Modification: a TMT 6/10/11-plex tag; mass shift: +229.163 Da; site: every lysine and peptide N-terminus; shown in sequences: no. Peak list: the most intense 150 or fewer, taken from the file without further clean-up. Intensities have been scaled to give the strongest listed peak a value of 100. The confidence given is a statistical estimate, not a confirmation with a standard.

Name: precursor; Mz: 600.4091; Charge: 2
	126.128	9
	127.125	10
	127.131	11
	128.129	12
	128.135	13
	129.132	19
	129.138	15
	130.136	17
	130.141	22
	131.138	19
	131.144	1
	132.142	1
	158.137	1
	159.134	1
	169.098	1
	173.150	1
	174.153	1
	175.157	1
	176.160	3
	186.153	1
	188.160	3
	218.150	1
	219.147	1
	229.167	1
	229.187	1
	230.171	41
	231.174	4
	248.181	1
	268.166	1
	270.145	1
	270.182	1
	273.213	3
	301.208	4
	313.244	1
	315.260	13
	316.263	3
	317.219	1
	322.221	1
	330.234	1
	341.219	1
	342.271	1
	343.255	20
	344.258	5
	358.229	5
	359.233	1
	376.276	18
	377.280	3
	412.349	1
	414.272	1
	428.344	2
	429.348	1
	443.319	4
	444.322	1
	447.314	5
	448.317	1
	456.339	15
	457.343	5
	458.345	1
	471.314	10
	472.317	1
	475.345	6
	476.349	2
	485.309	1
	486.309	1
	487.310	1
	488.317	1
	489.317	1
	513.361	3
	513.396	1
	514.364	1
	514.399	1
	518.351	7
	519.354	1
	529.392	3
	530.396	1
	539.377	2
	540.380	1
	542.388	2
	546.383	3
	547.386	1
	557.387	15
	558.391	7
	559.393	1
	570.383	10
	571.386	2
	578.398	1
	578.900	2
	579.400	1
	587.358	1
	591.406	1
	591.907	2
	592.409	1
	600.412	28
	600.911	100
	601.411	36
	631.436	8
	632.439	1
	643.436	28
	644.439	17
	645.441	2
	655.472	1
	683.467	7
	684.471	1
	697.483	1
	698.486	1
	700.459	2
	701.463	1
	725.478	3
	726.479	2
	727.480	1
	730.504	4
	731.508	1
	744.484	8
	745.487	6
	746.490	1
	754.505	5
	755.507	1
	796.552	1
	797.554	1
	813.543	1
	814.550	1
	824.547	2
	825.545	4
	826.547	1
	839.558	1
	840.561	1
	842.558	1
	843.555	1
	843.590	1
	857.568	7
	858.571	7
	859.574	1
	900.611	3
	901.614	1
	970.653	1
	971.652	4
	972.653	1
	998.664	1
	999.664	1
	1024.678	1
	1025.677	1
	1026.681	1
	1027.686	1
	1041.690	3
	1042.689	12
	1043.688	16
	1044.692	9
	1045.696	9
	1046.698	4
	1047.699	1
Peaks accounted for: 376.276 [y1] | 475.345 [y2] | 546.383 [y3] | 643.436 [y4] | 322.221 [y4++] | 744.484 [y5] | 857.568 [y6] | 343.255 [b1] | 456.339 [b2] | 557.387 [b3] | 725.478 [b5] | 824.547 [b6] | 839.558 [y6-H2O] | 539.377 [b3-H2O] | 315.260 [a1] | 428.344 [a2] | 529.392 [a3] | 697.483 [a5] | 796.552 [a6] | 591.406 [precursor-H2O++] | 600.412 [precursor++] | 169.098 [internal-PA] | 268.166 [internal-PAV] | 270.145 [internal-TPA] | 230.171 [cleaved tag] | 126.128 [tag reporter] | 127.125 [tag reporter] | 127.131 [tag reporter] | 128.129 [tag reporter] | 128.135 [tag reporter] | 129.132 [tag reporter] | 129.138 [tag reporter] | 130.136 [tag reporter] | 130.141 [tag reporter] | 131.138 [tag reporter] | 131.144 [tag reporter] | 132.142 [tag reporter iso1] | 231.174 [cleaved tag iso1] | 316.263 [a1 iso1] | 344.258 [b1 iso1] | 377.280 [y1 iso1] | 429.348 [a2 iso1] | 457.343 [b2 iso1] | 458.345 [b2 iso2] | 476.349 [y2 iso1] | 530.396 [a3 iso1] | 540.380 [b3-H2O iso1] | 547.386 [y3 iso1] | 558.391 [b3 iso1] | 559.393 [b3 iso2] | 644.439 [y4 iso1] | 645.441 [y4 iso2] | 698.486 [a5 iso1] | 726.479 [b5 iso1] | 727.480 [b5 iso2] | 745.487 [y5 iso1] | 746.490 [y5 iso2] | 840.561 [y6-H2O iso1] | 858.571 [y6 iso1] | 859.574 [y6 iso2]
Proposed peptides:
1. ILTPAVK (99%)
Modified residues: only the fixed ones | Chemical formula: C51[13C]8H104N10[15N]2O13 | Theoretical neutral mass: 1198.8055 Da | Matched intensity: 57% | Bond coverage: 6 of 6 | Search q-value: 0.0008 | Measured neutral mass: 1198.804 Da

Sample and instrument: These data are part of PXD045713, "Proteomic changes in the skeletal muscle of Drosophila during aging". The specimen is from Drosophila melanogaster. The sample: run type: fraction series; strain: w1118; material: thorax (skeletal muscle), male; mixed conditions: age 1 week and 8 weeks; fraction: 14. Proteolysis was carried out with trypsin. Fragment spectra were generated by HCD and measured on Orbitrap Fusion.